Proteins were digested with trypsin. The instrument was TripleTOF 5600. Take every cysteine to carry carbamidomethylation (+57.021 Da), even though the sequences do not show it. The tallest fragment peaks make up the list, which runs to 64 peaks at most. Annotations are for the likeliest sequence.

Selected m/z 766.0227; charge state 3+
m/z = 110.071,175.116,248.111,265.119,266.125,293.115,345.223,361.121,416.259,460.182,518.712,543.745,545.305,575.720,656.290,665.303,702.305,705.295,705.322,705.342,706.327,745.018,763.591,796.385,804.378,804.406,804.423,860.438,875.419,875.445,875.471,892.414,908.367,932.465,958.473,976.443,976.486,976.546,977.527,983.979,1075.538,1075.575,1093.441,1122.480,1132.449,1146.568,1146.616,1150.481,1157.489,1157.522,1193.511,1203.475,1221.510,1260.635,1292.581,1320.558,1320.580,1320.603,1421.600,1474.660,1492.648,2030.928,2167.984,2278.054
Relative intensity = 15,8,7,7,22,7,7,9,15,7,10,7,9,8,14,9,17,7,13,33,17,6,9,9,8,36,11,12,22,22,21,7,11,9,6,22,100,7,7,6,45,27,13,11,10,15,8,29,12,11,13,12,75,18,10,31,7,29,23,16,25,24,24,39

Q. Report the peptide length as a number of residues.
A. Residues: 22.

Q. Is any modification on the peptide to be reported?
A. Yes, it has oxidation on M6.

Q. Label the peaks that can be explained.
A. y9 976.486, b12 1221.510, y10 1075.538, y7 804.406, y6 705.342, b11 1150.481, b15 1492.648, y20 2167.984, y19 2030.928, b14 1421.600, b3 266.125, y8 875.445, b19++ 976.443, y12 1260.635, b14-H2O++ 702.305, b15-H2O 1474.660, y4 416.259, H immonium 110.071, b7 656.290, a12 1193.511, b12-H2O 1203.475, b9 908.367, b12-CH4SO 1157.522, a11 1122.480, a13 1292.581, b11-H2O 1132.449, b10++ 518.712, b16++ 796.385, int(CEA) 361.121, y5 545.305, b11++ 575.720, y11 1146.616, y1 175.116, b3-H2O 248.111, y3 345.223, int(AVCE) 460.182, b13 1320.580, y9-H2O 958.473

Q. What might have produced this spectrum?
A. AGHGSM[Oxidation]VHDQNAVTAVCEAVAR (confidence 0.99)

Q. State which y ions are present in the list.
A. y1, y3, y4, y5, y6, y7, y8, y9, y10, y11, y12, y19 and y20.

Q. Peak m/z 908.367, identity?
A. m/z 908.367, ion b9, the first 9 residues (AGHGSMVHD), charge 1+.